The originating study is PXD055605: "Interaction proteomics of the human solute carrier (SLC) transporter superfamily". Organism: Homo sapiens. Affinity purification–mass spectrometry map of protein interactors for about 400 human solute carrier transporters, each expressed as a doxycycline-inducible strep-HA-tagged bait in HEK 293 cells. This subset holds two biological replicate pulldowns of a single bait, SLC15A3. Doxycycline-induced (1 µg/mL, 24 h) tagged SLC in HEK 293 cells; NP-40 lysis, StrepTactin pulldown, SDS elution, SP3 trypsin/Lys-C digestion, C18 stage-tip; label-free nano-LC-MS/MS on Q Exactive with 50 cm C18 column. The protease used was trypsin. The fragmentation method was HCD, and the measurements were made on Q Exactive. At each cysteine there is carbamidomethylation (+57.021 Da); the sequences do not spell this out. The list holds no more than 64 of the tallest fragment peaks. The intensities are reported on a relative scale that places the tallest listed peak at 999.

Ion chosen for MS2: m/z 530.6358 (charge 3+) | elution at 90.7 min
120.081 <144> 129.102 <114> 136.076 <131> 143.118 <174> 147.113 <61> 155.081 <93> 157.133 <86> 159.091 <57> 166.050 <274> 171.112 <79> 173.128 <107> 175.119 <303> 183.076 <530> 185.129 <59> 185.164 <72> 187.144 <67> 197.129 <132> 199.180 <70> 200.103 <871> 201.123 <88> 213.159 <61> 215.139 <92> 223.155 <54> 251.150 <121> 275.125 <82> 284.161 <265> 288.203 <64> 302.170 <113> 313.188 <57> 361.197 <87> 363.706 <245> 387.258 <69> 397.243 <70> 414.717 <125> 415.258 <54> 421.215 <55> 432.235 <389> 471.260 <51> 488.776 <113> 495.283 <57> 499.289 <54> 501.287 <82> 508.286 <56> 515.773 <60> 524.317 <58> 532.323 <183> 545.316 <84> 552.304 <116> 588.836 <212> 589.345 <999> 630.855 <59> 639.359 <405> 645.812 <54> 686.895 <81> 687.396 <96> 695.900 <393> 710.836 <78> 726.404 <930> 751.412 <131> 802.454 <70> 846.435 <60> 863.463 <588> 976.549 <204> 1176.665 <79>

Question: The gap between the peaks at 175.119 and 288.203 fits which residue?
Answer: Gap 113.084: leucine or isoleucine (L/I), residue mass 113.084.

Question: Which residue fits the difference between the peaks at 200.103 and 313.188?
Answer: The separation is 113.085, consistent with leucine or isoleucine (L/I) at residue mass 113.084.

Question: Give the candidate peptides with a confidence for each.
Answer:
1. AQLTSLLHHGPFLR 0.99

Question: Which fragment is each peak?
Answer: imm(F) = 120.081, internal GP = 155.081, internal SL-CO = 173.128, y_1 = 175.119, b_2-NH3 = 183.076, internal LT-CO = 187.144, internal LT-H2O = 197.129, b_2 = 200.103, internal SL = 201.123, internal LT = 215.139, internal LH-CO = 223.155, internal LH = 251.150, internal HH = 275.125, internal LTS-H2O = 284.161, y_2 = 288.203, internal LTS = 302.170, b_3 = 313.188, y_6 2+ = 363.706, internal LTSL = 415.258, y_7 2+ = 432.235, y_8 2+ = 488.776, y_4 = 532.323, y_9 2+ = 545.316, y_10 2+ = 588.836, y_5 = 589.345, y_11 2+ = 639.359, y_12-H2O 2+ = 686.895, y_12-H2O 2+ 13C = 687.396, y_12 2+ = 695.900, y_6 = 726.404, y_13-NH3 2+ = 751.412, y_7-NH3 = 846.435, y_7 = 863.463, y_8 = 976.549, y_10 = 1176.665

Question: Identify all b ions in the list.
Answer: b2 and b3.

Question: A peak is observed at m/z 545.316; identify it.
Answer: You are looking at y_9 2+ at m/z 545.316, which corresponds to the last 9 residues (LLHHGPFLR), charge 2+.

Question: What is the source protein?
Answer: Monocarboxylate transporter 13 (SLC16A13, Q7RTY0), residues 205 to 218.